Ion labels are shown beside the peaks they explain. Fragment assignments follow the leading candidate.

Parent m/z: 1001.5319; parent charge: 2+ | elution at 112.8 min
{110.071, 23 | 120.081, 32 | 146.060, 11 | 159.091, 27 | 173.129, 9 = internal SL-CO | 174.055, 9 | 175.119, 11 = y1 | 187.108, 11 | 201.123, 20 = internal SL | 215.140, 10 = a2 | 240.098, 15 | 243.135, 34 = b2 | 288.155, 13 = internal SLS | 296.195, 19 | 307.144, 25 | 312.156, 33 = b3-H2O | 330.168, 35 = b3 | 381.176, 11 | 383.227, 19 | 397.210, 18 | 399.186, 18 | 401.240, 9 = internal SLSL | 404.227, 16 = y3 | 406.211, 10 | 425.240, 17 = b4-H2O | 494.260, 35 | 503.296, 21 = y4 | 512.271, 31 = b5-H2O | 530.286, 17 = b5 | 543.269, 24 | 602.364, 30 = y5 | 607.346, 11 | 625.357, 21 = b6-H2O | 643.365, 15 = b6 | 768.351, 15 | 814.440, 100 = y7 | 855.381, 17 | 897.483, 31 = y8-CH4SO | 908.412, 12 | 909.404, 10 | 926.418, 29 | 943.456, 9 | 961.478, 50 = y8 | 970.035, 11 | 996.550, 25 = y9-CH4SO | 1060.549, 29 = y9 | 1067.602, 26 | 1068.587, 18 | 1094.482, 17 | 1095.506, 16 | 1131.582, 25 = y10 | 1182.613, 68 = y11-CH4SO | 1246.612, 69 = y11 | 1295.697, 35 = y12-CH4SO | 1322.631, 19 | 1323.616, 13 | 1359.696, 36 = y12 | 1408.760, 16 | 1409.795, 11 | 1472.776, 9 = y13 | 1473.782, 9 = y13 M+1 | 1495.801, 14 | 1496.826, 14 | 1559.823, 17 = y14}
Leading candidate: IESLSLIDAVM[+15.9949]PDVVQTR 0.99
Molecular formula: C86H148N22O30S; Monoisotopic mass: 2001.0452 Da; Bond coverage: 14 of 17; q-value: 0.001; Precursor neutral mass: 2001.049 Da

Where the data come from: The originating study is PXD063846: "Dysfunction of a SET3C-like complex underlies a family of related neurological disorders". The material is from Mus musculus. Sample conditions: strain: Flp-In T-REx 293; material: cells; genotype: TBLR1 knockout; treatment: bait: wild-type TBLR1-mCherry. The digesting enzyme was trypsin. Fragmentation | HCD.